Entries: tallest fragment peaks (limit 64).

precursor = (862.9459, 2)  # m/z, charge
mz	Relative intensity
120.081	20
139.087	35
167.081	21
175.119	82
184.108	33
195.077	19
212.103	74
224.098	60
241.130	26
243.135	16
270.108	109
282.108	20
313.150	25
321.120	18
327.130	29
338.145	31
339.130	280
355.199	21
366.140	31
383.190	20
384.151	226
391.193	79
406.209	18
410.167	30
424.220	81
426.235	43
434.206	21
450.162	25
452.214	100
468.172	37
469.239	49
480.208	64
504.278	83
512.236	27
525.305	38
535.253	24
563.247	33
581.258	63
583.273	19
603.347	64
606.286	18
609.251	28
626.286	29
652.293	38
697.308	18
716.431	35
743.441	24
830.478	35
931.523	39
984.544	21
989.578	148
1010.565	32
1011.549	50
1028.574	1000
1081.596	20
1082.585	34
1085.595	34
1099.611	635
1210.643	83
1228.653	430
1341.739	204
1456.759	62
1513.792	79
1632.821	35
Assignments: {"y1+ +R": 175.119, "y3+ +SE": 391.193, "y4+ +I": 504.278, "y5+ +V": 603.347, "y6+ +L": 716.431, "y7+ +N": 830.478, "y8+ +T": 931.523, "y9+ +P": 1028.574, "y10+ +A": 1099.611, "y11+ +E": 1228.653, "y12+ +L": 1341.739, "y13+ +D": 1456.759, "y14+ +G": 1513.792, "b2+ +[Carbamidomethyl]-GP": 212.103, "b4+ +GD": 384.151, "y9-H2O+": 1010.565, "y9-NH3+": 1011.549, "y10-H2O+": 1081.596, "y10-NH3+": 1082.585, "y11-H2O+": 1210.643, "b4-H2O+": 366.140, "a2+": 184.108, "a3+": 241.130, "internal LE": 243.135, "internal PGD": 270.108, "internal PTN": 313.150, "internal PGDL": 383.190, "internal PTNL": 426.235, "internal PGDLE": 512.236, "internal PTNLV": 525.305, "internal PGDLEA": 583.273}
First choice: [Carbamidomethyl]-GPGDLEAPTNLVISER
Confidence in the match: uncertain, 50%
Close rivals: none in contention
Observed mass: 1723.877 Da

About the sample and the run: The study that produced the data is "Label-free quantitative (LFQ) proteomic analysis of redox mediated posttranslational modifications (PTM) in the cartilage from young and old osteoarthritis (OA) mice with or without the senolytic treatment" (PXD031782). Source organism: Mus musculus. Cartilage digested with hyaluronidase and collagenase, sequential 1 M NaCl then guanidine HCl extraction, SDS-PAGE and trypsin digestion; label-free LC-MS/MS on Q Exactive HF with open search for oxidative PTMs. The proteins were cleaved with trypsin. Source instrument: Q Exactive HF.